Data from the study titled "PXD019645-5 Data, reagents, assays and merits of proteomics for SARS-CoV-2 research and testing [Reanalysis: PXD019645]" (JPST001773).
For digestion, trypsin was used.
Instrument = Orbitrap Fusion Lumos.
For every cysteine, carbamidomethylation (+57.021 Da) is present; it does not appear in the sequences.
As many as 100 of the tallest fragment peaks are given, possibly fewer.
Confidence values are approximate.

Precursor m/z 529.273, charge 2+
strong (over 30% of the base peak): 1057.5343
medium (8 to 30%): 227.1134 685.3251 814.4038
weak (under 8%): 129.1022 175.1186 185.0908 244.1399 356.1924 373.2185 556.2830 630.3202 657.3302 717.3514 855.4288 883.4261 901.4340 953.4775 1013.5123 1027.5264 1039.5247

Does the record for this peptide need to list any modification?
Nope.

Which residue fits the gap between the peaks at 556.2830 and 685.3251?
The distance between the peaks is 129.0421, which fits the residue mass of glutamate (E), 129.0426.

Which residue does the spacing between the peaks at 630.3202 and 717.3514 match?
Subtraction gives 87.0312, which matches the residue mass of serine (S) (87.0320).

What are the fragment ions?
1057.5343 = precursor | 814.4038 = y7 | 227.1134 = b2-17 | 685.3251 = b6 | 373.2185 = y3 | 244.1399 = b2 | 175.1186 = y1 | 657.3302 = a6 | 356.1924 = y3-17 | 717.3514 = y6 | 883.4261 = b8 | 855.4288 = a8 | 953.4775 = y8-17 | 556.2830 = b5 | 630.3202 = y5

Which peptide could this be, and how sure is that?
SRPSQEPTR
Reliability: 99%
Could also be: none

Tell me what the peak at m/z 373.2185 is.
Assignment for m/z 373.2185: y3, i.e. the last 3 residues (PTR), charge 1+.